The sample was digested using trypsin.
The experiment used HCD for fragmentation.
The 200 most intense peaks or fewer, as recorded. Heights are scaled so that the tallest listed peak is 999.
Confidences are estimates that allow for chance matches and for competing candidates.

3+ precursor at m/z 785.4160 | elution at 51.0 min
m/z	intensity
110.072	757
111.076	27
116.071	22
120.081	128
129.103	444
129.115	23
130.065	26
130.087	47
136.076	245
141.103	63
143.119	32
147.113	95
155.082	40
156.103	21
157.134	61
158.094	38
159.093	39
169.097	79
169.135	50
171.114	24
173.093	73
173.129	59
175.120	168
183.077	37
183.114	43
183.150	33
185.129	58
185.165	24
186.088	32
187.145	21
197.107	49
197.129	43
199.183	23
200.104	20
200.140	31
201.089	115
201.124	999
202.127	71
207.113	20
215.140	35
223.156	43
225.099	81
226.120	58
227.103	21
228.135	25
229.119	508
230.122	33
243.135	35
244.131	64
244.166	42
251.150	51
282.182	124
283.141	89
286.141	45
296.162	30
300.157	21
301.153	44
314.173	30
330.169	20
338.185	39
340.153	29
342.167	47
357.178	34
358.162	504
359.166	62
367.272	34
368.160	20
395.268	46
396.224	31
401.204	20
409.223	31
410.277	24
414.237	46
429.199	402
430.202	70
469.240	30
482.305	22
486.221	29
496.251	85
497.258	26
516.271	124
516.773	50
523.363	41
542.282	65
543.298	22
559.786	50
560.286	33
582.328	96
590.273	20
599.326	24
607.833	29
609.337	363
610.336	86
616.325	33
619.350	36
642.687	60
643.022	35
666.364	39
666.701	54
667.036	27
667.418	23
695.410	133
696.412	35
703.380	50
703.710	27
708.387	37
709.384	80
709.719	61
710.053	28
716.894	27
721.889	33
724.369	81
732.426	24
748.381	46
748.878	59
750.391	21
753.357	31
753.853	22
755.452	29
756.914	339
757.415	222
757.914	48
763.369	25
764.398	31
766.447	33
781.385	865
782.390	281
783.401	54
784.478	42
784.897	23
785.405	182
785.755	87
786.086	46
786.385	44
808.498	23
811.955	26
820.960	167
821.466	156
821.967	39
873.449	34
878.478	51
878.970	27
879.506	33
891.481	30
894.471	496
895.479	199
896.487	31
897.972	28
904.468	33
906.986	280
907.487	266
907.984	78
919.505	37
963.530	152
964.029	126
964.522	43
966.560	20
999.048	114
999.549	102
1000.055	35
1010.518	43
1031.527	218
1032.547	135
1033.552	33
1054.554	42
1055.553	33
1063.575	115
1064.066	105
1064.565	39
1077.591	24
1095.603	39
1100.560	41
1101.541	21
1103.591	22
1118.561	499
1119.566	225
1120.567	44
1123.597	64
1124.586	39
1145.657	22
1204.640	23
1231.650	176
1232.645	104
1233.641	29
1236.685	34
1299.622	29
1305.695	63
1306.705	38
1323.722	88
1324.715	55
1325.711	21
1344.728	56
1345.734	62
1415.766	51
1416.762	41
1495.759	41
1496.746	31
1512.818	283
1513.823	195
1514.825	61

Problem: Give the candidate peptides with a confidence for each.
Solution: DIEALGDKPALISHIGDISYAR, firm

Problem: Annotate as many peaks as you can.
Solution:
201.124	a2+
781.385	y7+
110.072	imm(H)
229.119	b2+
358.162	b3+
1118.561	y10+
894.471	y8+
429.199	b4+
609.337	y5+
756.914	y14++
1512.818	y14+
782.390	y7+ isotope
906.986	y17++
907.487	y17++ isotope
136.076	imm(Y)
1119.566	y10+ isotope
757.415	y14++ isotope
1031.527	y9+
895.479	y8+ isotope
1513.823	y14+ isotope
1231.650	y11+
175.120	y1+
820.960	y15++
821.466	y15++ isotope
963.530	y18++
964.029	y18++ isotope
282.182	int. PAL
516.271	y9++
1063.575	y20++
201.089	int. EA
999.048	y19++
1232.645	y11+ isotope
999.549	y19++ isotope
1323.722	b13+
610.336	y5+ isotope
496.251	y4+
225.099	int. SH
724.369	y6+
709.384	y20+++
169.097	int. PA
907.984	y17++ 2nd isotope
173.093	int. EA-CO
202.127	a2+ isotope
430.202	b4+ isotope
542.282	b5+
244.131	int. DK
1123.597	b11+
1305.695	b13-H2O+
141.103	int. PA-CO
359.166	b3+ isotope
1345.734	y12+ isotope
1514.825	y14+ 2nd isotope
157.134	int. AL-CO
709.719	y20+++ isotope
185.129	int. AL
1344.728	y12+
1324.715	b13+ isotope
666.701	y19+++ isotope
783.401	y7+ 2nd isotope
1415.766	y13+
878.478	y16++
251.150	int. HI
516.773	y9++ isotope
559.786	y10++
757.914	y14++ 2nd isotope
414.237	int. LGDK
395.268	int. PALI
286.141	int. LGD
301.153	int. GDK
1120.567	y10+ 2nd isotope
223.156	int. HI-CO
1010.518	b10+
1054.554	y20-H2O++
1416.762	y13+ isotope
1100.560	y10-H2O+
338.185	int. ISH
666.364	y19+++
821.967	y15++ 2nd isotope
1095.603	a11+
158.094	y1-NH3+
1306.705	b13-H2O+ isotope
183.077	int. EA-H2O
708.387	y13++
243.135	int. IE
1000.055	y19++ 2nd isotope
215.140	int. IE-CO
357.178	int. ALGD
1236.685	b12+
560.286	y10++ isotope
721.889	b14-H2O++
230.122	b2+ isotope
616.325	y11++
143.119	int. LG-CO
896.487	y8+ 2nd isotope
409.223	y3+
296.162	int. IEA-H2O
314.173	int. IEA
340.153	b3-H2O+
1233.641	y11+ 2nd isotope
710.053	y20+++ 2nd isotope
897.972	y17-H2O++
111.076	imm(H) isotope
667.036	y19+++ 2nd isotope
497.258	y4+ isotope
811.955	y15-H2O++
763.369	y7-H2O+
410.277	int. KPAL
171.114	int. LG
129.115	imm(R)
1325.711	b13+ 2nd isotope
1101.541	y10-NH3+
401.204	a4+
330.169	a3+